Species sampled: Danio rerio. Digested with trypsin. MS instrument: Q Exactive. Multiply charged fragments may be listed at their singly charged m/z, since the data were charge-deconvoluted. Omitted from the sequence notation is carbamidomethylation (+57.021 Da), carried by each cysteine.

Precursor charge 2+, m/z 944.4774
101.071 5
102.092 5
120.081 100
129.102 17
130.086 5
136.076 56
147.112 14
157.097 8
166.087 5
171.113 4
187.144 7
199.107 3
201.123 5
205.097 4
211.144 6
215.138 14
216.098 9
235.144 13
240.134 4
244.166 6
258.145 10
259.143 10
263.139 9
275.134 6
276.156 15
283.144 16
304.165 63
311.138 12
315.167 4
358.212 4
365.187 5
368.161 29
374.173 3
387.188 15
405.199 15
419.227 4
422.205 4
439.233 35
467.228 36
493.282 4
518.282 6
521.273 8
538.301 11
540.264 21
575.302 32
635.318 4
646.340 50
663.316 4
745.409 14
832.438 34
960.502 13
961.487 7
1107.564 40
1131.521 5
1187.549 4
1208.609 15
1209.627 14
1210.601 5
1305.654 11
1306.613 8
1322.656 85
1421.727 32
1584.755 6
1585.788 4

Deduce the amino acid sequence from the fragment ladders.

The precursor's neutral mass is 1886.940 Da, given m/z 944.4774 and charge 2+.

y series, read from the C-terminus, starting from water plus a proton (19.018):
y1 147.112: +128.094 = K
y2 276.156: +129.044 = E
y3 405.199: +129.043 = E
y4 518.282: +113.083 = L/I
y5 575.302: +57.020 = G
y6 646.340: +71.038 = A
y7 745.409: +99.069 = V
y8 832.438: +87.029 = S
y9 960.502: +128.064 = Q
y10 1107.564: +147.062 = F
y11 1208.609: +101.045 = T
y12 1322.656: +114.047 = N
y13 1421.727: +99.071 = V
Going from the last y ion to the whole peptide (MH+): 466.22 = a stretch that the mass alone does not identify

b ions in order from the N-terminus, measured from a proton (1.007):
b(n) 157.097: +156.090 = a gap, perhaps R, or G + V
b(n) 304.165: +147.068 = F
b(n) 467.228: +163.063 = Y

That gives [156.090 Da]FYVNTFQSVAGLEEK; these steps do not settle the rest. Leu and Ile weigh the same, so both are written L.

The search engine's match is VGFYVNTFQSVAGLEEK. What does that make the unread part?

The gap of 156.090 is VG, calculated 156.090.
Whole peptide: calculated 1886.941 Da, measured 1886.940.

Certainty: 99%
What each peak is:
101.071,Imm-Q
120.081,Imm-F
129.102,a2
130.086,y1-NH3
136.076,Imm-Y
147.112,y1
157.097,b2
171.113,int VA
205.097,int GF
216.098,int NT
235.144,int YV-CO
258.145,y2-H2O
263.139,int YV
276.156,y2
283.144,int FY-CO
304.165,b3
311.138,int FY
315.167,int VNT
368.161,int GFY
387.188,y3-H2O
405.199,y3
439.233,a4
467.228,b4
518.282,y4
575.302,y5
646.340,y6
663.316,b6-NH3
745.409,y7
832.438,y8
960.502,y9
1107.564,y10
1208.609,y11
1322.656,y12
1421.727,y13